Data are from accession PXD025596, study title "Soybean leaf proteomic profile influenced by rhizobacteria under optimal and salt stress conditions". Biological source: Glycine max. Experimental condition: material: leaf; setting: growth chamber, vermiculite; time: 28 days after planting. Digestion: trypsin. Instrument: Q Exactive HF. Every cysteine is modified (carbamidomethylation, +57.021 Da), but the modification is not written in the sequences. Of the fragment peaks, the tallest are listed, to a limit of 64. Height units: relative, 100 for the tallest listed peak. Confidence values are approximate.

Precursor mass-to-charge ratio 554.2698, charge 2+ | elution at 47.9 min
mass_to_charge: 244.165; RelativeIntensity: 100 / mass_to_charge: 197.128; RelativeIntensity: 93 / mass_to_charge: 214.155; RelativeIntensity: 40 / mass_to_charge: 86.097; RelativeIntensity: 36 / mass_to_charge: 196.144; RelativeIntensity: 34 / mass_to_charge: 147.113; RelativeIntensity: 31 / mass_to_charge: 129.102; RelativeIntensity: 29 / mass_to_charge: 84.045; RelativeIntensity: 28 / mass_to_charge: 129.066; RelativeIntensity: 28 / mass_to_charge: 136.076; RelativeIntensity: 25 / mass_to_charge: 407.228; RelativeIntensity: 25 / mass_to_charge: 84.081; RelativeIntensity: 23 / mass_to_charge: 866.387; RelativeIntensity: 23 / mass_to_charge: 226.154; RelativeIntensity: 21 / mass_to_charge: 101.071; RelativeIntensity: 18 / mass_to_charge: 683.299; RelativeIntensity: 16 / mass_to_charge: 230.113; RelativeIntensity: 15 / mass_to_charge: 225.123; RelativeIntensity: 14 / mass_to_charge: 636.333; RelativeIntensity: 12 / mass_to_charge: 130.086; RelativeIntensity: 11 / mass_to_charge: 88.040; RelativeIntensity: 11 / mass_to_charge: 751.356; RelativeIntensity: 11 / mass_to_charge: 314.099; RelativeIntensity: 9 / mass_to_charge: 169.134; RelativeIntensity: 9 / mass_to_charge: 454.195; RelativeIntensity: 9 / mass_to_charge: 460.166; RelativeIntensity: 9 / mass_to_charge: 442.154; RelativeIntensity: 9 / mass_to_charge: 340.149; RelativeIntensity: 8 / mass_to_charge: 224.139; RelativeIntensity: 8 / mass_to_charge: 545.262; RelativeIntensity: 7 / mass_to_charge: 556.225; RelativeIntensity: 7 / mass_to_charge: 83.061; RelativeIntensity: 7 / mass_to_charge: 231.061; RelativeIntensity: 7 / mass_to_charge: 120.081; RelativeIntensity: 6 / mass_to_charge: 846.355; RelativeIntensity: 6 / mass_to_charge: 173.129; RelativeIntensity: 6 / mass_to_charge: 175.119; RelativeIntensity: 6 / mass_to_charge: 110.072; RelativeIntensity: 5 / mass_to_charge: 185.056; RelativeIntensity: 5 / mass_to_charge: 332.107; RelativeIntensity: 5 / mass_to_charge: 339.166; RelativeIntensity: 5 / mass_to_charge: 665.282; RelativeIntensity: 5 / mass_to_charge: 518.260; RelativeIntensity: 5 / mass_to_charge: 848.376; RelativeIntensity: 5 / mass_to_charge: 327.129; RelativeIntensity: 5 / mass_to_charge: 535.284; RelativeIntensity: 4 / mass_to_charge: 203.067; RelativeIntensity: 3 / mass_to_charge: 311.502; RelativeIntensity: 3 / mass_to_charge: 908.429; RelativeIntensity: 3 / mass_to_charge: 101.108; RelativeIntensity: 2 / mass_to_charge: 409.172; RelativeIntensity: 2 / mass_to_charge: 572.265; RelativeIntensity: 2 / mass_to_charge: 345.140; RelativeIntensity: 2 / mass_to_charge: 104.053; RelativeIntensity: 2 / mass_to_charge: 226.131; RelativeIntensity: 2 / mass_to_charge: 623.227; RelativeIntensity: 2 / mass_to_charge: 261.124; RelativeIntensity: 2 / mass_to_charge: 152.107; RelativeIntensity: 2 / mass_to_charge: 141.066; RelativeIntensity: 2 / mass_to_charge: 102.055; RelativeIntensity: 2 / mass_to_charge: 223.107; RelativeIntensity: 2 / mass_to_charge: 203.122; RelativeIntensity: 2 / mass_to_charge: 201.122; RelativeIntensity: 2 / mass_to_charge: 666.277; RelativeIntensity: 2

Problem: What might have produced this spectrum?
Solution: QIDDTQYPK
Estimated confidence: 99%

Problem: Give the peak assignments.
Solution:
immonium Q-NH3: 84.045
immonium K-NH3: 84.081
immonium L/I: 86.097
immonium D: 88.040
a1: 101.071
immonium K: 101.108
y1-H2O: 129.102
y1-NH3: 130.086
immonium Y: 136.076
y1: 147.113
internal DD-CO: 203.067
a2: 214.155
b2-H2O: 224.139
b2-NH3: 225.123
y2-H2O: 226.154
internal TQ: 230.113
internal DD: 231.061
y2: 244.165
internal YP: 261.124
internal DDT-H2O: 314.099
internal DTQ-H2O: 327.129
internal DDT: 332.107
b3-H2O: 339.166
b3-NH3: 340.149
internal DTQ: 345.140
y3: 407.228
b4-H2O: 454.195
internal DDTQ: 460.166
y4-NH3: 518.260
y4: 535.284
precursor-H2O++: 545.262
b5-NH3: 556.225
y5: 636.333
b6-H2O: 683.299
y6: 751.356
b7-H2O: 846.355
y7-H2O: 848.376
y7: 866.387